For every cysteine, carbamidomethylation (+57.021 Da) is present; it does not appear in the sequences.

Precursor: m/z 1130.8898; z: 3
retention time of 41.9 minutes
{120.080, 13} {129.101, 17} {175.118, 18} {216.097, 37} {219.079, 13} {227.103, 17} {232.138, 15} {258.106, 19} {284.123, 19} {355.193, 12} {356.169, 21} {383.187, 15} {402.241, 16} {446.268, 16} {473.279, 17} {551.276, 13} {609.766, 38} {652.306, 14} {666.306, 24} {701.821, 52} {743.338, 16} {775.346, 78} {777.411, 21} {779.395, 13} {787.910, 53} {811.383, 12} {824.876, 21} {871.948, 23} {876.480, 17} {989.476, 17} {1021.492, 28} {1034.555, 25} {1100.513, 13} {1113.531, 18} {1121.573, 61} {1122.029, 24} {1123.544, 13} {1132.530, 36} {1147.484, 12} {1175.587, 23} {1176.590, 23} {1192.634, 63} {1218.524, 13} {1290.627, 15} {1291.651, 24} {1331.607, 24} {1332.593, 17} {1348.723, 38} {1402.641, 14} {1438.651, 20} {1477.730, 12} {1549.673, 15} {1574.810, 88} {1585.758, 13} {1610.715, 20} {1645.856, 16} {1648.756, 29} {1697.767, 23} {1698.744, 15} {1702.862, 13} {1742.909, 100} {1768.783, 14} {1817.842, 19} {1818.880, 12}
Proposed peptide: GEAFDPHQHQAIAM(+15.99)VPAPEGVASGTVVEVFQR
Match confidence: 99%
Mods: oxidation on M14
Molecular formula: C149H228N42O47S
Calculated monoisotopic mass: 3389.6463 Da
Intensity explained: 66%
Measured neutral mass: 3389.648 Da
Ions assigned: [(120.08, "F immonium"), (175.12, "y1"), (216.10, "internal-ASG"), (219.08, "internal-AM(+15.99)"), (227.10, "internal-PE"), (258.11, "b3"), (284.12, "internal-PEG"), (551.28, "internal-PAPEGV"), (609.77, "b11^2"), (666.31, "b12^2"), (701.82, "b13^2"), (775.35, "b14^2"), (777.41, "y6"), (779.40, "y15-17^2"), (787.91, "y15^2"), (824.88, "b15^2"), (871.95, "y17^2"), (876.48, "y7"), (1034.56, "y9"), (1121.57, "y10"), (1147.48, "b10"), (1175.59, "y11-17"), (1176.59, "y11-17 13C"), (1192.63, "y11"), (1218.52, "b11"), (1331.61, "b12"), (1348.72, "y13"), (1402.64, "b13"), (1549.67, "b14"), (1574.81, "y15"), (1645.86, "y16"), (1648.76, "b15"), (1742.91, "y17")]

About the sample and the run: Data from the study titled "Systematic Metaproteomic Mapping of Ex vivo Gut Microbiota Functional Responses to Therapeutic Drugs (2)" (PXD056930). Experimental condition: organism: human gut metagenome; material: feces (ex vivo cultured gut microbiota). Protein cleavage by trypsin. Spectra from Orbitrap Exploris 480, fragmentation method HCD.